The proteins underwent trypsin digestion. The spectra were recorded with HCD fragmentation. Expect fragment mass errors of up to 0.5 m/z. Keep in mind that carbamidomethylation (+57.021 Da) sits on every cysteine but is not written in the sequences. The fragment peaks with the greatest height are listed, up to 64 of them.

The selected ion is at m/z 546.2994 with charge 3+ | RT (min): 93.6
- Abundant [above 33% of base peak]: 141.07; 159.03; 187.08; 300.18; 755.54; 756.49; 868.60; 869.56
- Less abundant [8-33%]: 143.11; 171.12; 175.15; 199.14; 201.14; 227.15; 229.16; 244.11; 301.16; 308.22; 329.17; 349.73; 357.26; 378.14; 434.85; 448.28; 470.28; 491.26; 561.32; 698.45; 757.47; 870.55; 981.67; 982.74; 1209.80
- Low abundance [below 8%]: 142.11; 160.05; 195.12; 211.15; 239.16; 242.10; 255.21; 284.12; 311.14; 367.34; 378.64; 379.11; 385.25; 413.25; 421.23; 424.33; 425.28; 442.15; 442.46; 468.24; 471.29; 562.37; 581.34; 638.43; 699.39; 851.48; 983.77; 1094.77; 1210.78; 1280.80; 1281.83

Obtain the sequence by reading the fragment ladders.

The 3+ precursor at m/z 546.2994 corresponds to a neutral mass of 1635.876 Da.

y series read C-terminus first; origin at water plus a proton (19.018):
y1 175.15: +156.13 = R
y3 448.28: +273.13 = maybe C(+57.02) + L/I, or S + W; order not shown
y4 561.32: +113.04 = L/I
y5 698.45: +137.13 = H
y6 755.54: +57.09 = G
y7 868.60: +113.06 = L/I
y8 981.67: +113.07 = L/I
y9 1094.77: +113.10 = L/I
y10 1209.80: +115.03 = D
y11 1280.80: +71.00 = A
Intact peptide (MH+) less the final y ion: 356.08 = residues left unassigned

Reading from the N-terminal end, the b series starts at a proton (1.007):
b? 187.08: +186.07 = maybe W, or A + D, or E + G, or S + V; order not shown
b? 244.11: +57.03 = G
b? 357.26: +113.15 = L/I

The steps fix (186.07 Da)GLADLLLGHL(273.13 Da)R, where a mass stands for residues that they leave open. L is written for L/I.

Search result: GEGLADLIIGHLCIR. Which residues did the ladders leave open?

186.07: GE, 186.064 by calculation
273.13: C[Carbamidomethyl]I, 273.115 by calculation
Total: 1635.877 Da calculated, 1635.876 Da from the precursor.

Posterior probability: 99%
Peak annotations: [(159.03, "a2"), (175.15, "y1"), (187.08, "b2"), (227.15, "b3-NH3"), (244.11, "b3"), (349.73, "y5^2"), (357.26, "b4"), (385.25, "b8^2"), (434.85, "y7^2"), (448.28, "y3"), (470.28, "b10^2"), (491.26, "y8^2"), (561.32, "y4"), (562.37, "y4 iso1"), (638.43, "b7-H2O"), (698.45, "y5"), (699.39, "y5 iso1"), (755.54, "y6"), (756.49, "y6 iso1"), (851.48, "y7-NH3"), (868.60, "y7"), (981.67, "y8"), (982.74, "y8 iso1"), (1094.77, "y9"), (1209.80, "y10"), (1210.78, "y10 iso1"), (1280.80, "y11"), (1281.83, "y11 iso1")]